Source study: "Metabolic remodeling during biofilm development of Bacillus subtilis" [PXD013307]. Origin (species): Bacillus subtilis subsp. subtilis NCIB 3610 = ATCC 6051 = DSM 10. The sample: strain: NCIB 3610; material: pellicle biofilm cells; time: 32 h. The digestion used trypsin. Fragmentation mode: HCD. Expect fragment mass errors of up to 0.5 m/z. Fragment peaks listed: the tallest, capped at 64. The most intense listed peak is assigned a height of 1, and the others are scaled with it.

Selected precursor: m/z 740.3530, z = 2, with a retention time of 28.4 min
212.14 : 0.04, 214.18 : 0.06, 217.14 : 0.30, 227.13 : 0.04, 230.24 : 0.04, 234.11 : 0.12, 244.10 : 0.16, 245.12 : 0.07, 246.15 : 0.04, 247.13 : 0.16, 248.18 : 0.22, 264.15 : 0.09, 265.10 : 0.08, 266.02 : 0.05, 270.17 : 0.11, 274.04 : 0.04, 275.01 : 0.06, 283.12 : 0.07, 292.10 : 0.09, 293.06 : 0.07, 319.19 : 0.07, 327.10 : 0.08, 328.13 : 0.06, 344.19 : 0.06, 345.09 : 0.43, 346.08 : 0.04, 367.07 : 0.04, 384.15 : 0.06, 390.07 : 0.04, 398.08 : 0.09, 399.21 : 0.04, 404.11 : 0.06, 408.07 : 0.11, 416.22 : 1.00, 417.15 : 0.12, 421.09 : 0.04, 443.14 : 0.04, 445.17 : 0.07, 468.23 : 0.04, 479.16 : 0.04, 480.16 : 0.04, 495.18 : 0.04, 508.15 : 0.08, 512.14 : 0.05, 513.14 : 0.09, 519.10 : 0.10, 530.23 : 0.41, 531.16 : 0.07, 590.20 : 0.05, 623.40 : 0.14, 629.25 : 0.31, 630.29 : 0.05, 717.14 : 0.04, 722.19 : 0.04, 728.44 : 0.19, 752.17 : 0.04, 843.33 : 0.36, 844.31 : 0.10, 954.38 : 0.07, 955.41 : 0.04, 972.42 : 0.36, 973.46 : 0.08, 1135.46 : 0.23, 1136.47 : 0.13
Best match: TDQYEDVVNPATK
P(correct): 99%
Formula: C63H98N16O25
Monoisotopic mass: 1478.6889 Da
Precursor mass error: +1.7 ppm
Explained intensity: 69%
Cleavages seen: 10 of 12
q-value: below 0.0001
Protein: Malonate-semialdehyde dehydrogenase (iolA, P42412)
Position in protein: 20-32
Protein's organism: Bacillus subtilis
Observed mass: 1478.691 Da
Assignments:
212.14 : 0.04 (?), 214.18 : 0.06 (?), 217.14 : 0.30 (b2), 227.13 : 0.04 (?), 230.24 : 0.04 (y2-H2O), 234.11 : 0.12 (?), 244.10 : 0.16 (?), 245.12 : 0.07 (?), 246.15 : 0.04 (?), 247.13 : 0.16 (?), 248.18 : 0.22 (y2), 264.15 : 0.09 (?), 265.10 : 0.08 (?), 266.02 : 0.05 (?), 270.17 : 0.11 (?), 274.04 : 0.04 (?), 275.01 : 0.06 (?), 283.12 : 0.07 (?), 292.10 : 0.09 (?), 293.06 : 0.07 (?), 319.19 : 0.07 (y3), 327.10 : 0.08 (b3-H2O), 328.13 : 0.06 (?), 344.19 : 0.06 (?), 345.09 : 0.43 (b3), 346.08 : 0.04 (?), 367.07 : 0.04 (?), 384.15 : 0.06 (?), 390.07 : 0.04 (?), 398.08 : 0.09 (y4-H2O), 399.21 : 0.04 (?), 404.11 : 0.06 (?), 408.07 : 0.11 (?), 416.22 : 1.00 (y4), 417.15 : 0.12 (y4 isotope), 421.09 : 0.04 (?), 443.14 : 0.04 (?), 445.17 : 0.07 (?), 468.23 : 0.04 (?), 479.16 : 0.04 (?), 480.16 : 0.04 (a4), 495.18 : 0.04 (?), 508.15 : 0.08 (b4), 512.14 : 0.05 (y5-H2O), 513.14 : 0.09 (y5-NH3), 519.10 : 0.10 (?), 530.23 : 0.41 (y5), 531.16 : 0.07 (y5 isotope), 590.20 : 0.05 (?), 623.40 : 0.14 (y11-H2O²⁺), 629.25 : 0.31 (y6), 630.29 : 0.05 (y6 isotope), 717.14 : 0.04 (?), 722.19 : 0.04 (?), 728.44 : 0.19 (y7), 752.17 : 0.04 (b6), 843.33 : 0.36 (y8), 844.31 : 0.10 (y8 isotope), 954.38 : 0.07 (y9-H2O), 955.41 : 0.04 (?), 972.42 : 0.36 (y9), 973.46 : 0.08 (y9 isotope), 1135.46 : 0.23 (y10), 1136.47 : 0.13 (y10 isotope)